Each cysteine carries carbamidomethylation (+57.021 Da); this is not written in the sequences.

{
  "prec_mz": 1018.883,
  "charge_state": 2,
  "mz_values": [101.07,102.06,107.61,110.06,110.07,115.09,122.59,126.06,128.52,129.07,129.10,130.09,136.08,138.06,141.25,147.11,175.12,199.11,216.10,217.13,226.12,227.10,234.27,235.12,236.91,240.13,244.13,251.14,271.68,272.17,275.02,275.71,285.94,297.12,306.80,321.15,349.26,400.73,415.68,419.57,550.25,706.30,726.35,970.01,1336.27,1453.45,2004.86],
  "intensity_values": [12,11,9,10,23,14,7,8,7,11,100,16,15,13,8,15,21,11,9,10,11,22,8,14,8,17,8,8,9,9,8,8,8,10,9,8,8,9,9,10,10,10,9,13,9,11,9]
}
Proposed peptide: no confident match
Precursor neutral mass: 2035.751 Da

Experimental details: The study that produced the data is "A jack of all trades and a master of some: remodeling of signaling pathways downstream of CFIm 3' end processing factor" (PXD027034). Origin (species): Homo sapiens. Sample details: material: cultured cells (cell line). The experiment used Q Exactive HF as its mass spectrometer.